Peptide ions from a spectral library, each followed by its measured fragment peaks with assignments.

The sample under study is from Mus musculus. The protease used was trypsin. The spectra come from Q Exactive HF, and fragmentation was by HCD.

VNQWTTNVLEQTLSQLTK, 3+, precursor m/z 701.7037
129.066 14
129.102 42 y1-H2O
130.065 14
130.086 22 y1-NH3
146.063 10
147.112 40 y1
157.096 28
159.091 16 imm. W
169.096 13
183.148 42
185.091 10
185.165 9 VL-CO internal
186.123 19 a2
187.143 22 TL-CO internal
191.084 9
197.092 11 b2-NH3
197.127 18 TL-H2O internal
198.087 10 TN-H2O internal
211.143 26
212.103 13 QT-H2O internal
213.159 8 VL internal
214.118 49 b2
215.139 38 TL internal
216.097 50 TN internal
230.111 10 QT internal
230.148 9 y2-H2O
231.145 9
240.097 22 EQ-H2O internal
243.108 26 NQ internal
243.134 24 LE internal
248.159 52 y2
258.107 15 EQ internal
262.139 10
270.179 24
280.162 11
287.147 8
298.120 9
298.174 17
299.132 8 TTN-H2O internal
310.211 17
315.170 12
317.144 8 TTN internal
323.133 8
325.149 8 b3-NH3
329.181 19 LSQ internal
341.143 18
342.176 49 b3
353.217 58
361.245 32 y3
371.233 15
412.215 12
416.210 15 TTNV internal
429.184 9 NQW internal
430.233 11
450.760 15 y8-H2O 2+
454.226 8
466.300 22
472.280 8 y4-NH3
489.305 22 y4
500.257 8 a4
528.253 20 b4
541.268 9
576.333 100 y5
592.365 15
602.289 12
611.288 9 b5-H2O
613.273 8
629.301 14 b5
674.408 17
689.417 70 y6
712.338 12 b6-H2O
713.327 17 b6-NH3
730.348 11 b6
772.450 10 y7-H2O
773.475 23
790.461 89 y7
809.357 16
810.339 10
826.382 19 b7-H2O
827.365 26 b7-NH3
844.393 41 b7
847.464 34
883.483 11
886.558 12
900.512 16 y8-H2O
901.497 36 y8-NH3
909.420 10
918.513 83 y8
926.438 23 b8-NH3
927.428 10
943.461 44 b8
973.590 46
1012.531 15
1029.552 28 y9-H2O
1047.564 71 y9
1086.667 11
1132.625 8
1142.636 11 y10-H2O
1160.649 33 y10
1183.723 8
Confidence: confident

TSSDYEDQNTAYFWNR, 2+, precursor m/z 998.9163
120.081 3 imm. F
129.102 11
136.075 55 imm. Y
143.081 4
146.059 3
147.112 7
157.060 2 SS-H2O internal
158.092 3 y1-NH3
159.091 3 imm. W
161.092 23 a2
171.076 15 b2-H2O
175.071 3 SS internal
175.119 39 y1
189.086 34 b2
203.066 9 SD internal
212.103 6
213.086 3
216.097 3 NT internal
221.821 7
240.097 3
244.092 7 DQ internal
251.101 17 DY-CO internal
258.108 17 b3-H2O
265.118 8 YE-CO internal
272.086 10 SSD-H2O internal
272.134 14 y2-NH3
272.170 8
279.097 12 DY internal
289.161 49 y2
290.098 14 SSD internal
293.113 17 YE internal
304.978 6
307.127 8
320.124 6
327.128 6
355.122 12
366.128 11 SDY internal
373.134 20 b4-H2O
380.147 3
391.145 34 b4
394.161 3
408.139 19 DYE internal
425.167 4
441.184 3
453.160 4 SSDY internal
458.212 9 y3-NH3
475.167 4
475.239 80 y3
477.161 3
491.176 3
495.174 7 SDYE internal
508.203 7
509.187 7
518.187 8
526.215 17 a5
536.194 13 b5-H2O
554.208 10 b5
605.283 9 y4-NH3
610.198 3
622.308 100 y4
623.320 16
647.227 3
665.242 7 b6-H2O
683.248 4 b6
758.790 3
762.253 3
768.346 3 y5-NH3
780.269 3 b7-H2O
781.366 2
785.371 82 y5
798.276 7 b7
856.407 64 y6
926.328 3 b8
957.455 56 y7
1053.473 5
1054.486 13
1055.463 3
1071.496 68 y8
1181.534 4
1182.531 26 y9-NH3
1188.652 11
1189.639 3
1199.558 52 y9
1225.539 3
1226.518 3
1282.547 8
1283.554 11
1296.578 3 y10-H2O
1297.551 16 y10-NH3
1314.585 76 y10
1397.558 3
1398.565 10
1425.603 9 y11-H2O
1426.599 10 y11-NH3
1443.625 65 y11
1606.687 20 y12
1607.714 11
1721.694 9
1808.720 3
1809.754 3
Confidence: confident

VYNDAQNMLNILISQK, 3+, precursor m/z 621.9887
120.080 60
129.065 4
129.102 31 y1-H2O
130.065 3
130.086 14 y1-NH3
133.042 6
136.075 100 imm. Y
147.112 21 y1
157.097 14
157.133 5
159.091 6
162.022 6
167.081 14
169.096 5
169.134 4
170.092 3
175.119 12
179.047 33
183.112 5 IS-H2O internal
183.149 10
185.091 14
199.180 13 IL-CO internal
200.138 25 LN-CO internal
201.124 4 IS internal
215.138 4
216.097 16 SQ internal
217.135 10
218.094 4 NM-CO internal
226.081 5
227.174 17 IL internal
228.133 42 LN internal
230.077 13 ND internal
235.118 6
235.143 47 a2
239.149 4
240.133 4
243.110 5 QN internal
245.128 4 b2-H2O
246.091 4 NM internal
257.161 14 y2-H2O
258.142 21 y2-NH3
261.159 5
263.139 23 b2
275.171 11 y2
278.112 4 YN internal
280.165 14
283.103 3
296.197 4
298.175 17
301.114 11 NDA internal
304.990 4
315.129 3 DAQ internal
326.116 20
327.164 6
327.203 4
341.216 31 LNI internal
359.173 5 b3-H2O
362.202 78 y3
393.139 5 YND internal
403.171 3
403.724 4
429.169 5 NDAQ internal
454.300 11 LNIL internal
464.177 4 YNDA internal
475.286 49 y4
484.256 3
492.203 6 b4
509.281 17
513.349 4
557.685 5
563.245 6 b5
588.368 54 y5
592.231 3
596.302 6
657.365 3
674.263 5
690.340 5
691.302 11 b6
701.452 19 y6
720.397 4
753.400 3
759.378 38
788.319 12 b7-NH3
803.428 10
804.418 11
805.340 27 b7
806.442 13
815.495 47 y7
833.516 4
889.511 14
916.505 5
917.506 19
919.359 3 b8-NH3
928.584 21 y8
936.383 14 b8
945.456 10
1036.573 11
1060.641 3
1064.563 10
1173.631 3
Confidence: confident

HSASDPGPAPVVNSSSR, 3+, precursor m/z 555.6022
120.081 3
127.087 3 PG-CO internal
129.102 77
130.086 28
136.075 11
141.102 8 PA-CO internal
143.118 17
147.113 30
155.081 7 PG internal
156.077 6
169.097 9 PA internal
169.133 34 PV-CO internal
171.113 8
173.129 11
175.119 18 y1
178.065 3
183.113 6
185.092 6 DP-CO internal
187.106 4
195.075 3
197.128 22 PV internal
199.071 3
200.139 6
201.123 7
209.091 7
213.087 2 DP internal
217.081 3
222.455 3
225.098 15 b2
226.119 19 GPA internal
230.113 9
233.095 5
240.133 9
244.129 10
257.161 3
258.143 14
272.170 5
276.155 11
296.135 5 b3
296.196 3 PVV internal
307.143 8
323.172 3 PGPA internal
326.636 3 b7 2+
339.203 3
357.213 2
366.160 5 b8-H2O 2+
370.245 3
375.163 28 b8 2+
385.255 3
407.195 3
423.227 16 y8 2+
436.214 6 y4
440.707 5
446.235 6
462.174 3
480.181 10 b5-H2O
483.325 6
498.191 41 b5
498.265 3 y10-H2O 2+
508.240 9
533.269 16
536.272 3
550.258 25 y5
579.803 2
593.296 12
619.275 5
624.271 2 a7
632.295 3 y6-NH3
634.256 12 b7-H2O
635.267 3
637.286 9
649.324 44 y6
652.266 85 b7
657.391 3
696.324 11
720.415 8
747.376 2
748.390 18 y7
749.404 3
753.319 13
765.372 6
767.873 5
776.877 16
777.891 6
783.362 18
786.427 5
788.379 3
811.429 3
820.354 17 b9
828.419 7 y8-NH3
845.445 100 y8
866.402 13
879.461 8
880.440 2
901.462 12
912.401 14
916.478 11 y9
918.476 2
999.439 15
1013.537 3 y10
Confidence: confident